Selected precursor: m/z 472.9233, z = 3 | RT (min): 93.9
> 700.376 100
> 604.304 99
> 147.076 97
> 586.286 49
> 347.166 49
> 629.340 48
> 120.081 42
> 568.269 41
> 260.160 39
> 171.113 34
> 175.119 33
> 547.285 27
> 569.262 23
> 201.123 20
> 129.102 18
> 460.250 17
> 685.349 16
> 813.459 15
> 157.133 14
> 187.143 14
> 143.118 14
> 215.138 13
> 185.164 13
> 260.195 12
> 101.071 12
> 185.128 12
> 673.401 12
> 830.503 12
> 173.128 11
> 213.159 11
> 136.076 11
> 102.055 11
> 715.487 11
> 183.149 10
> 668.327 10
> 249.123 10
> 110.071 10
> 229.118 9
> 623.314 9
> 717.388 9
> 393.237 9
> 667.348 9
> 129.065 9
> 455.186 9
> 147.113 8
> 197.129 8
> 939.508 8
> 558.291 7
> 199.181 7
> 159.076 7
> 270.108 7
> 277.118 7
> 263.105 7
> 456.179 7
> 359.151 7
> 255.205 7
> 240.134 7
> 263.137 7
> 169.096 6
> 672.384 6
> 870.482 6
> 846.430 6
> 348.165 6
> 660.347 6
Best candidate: FRLPDALGSLGDR (0.99)
Mods: none | Formula: C62H101N19O19 | Calculated mass: 1415.7521 Da | Share of listed intensity explained: 47% | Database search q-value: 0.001 | Measured neutral mass: 1415.748 Da
Fragment annotation: imm(F) (120.081); int(LG-CO) (143.118); int(AL-CO) (157.133); int(LG) (171.113); int(SL-CO) (173.128); y1 (175.119); int(AL) (185.128); int(SL) (201.123); y3 (347.166); y4 (460.250); y5 (547.285); y6 (604.304); b5 (629.340); a6 (672.384); b6 (700.376); y7 (717.388); b7 (813.459); b8 (870.482); b9-H2O (939.508)

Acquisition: Enzyme: trypsin. The peptide ions were fragmented by HCD; the mass spectrometer was Orbitrap Exploris 480.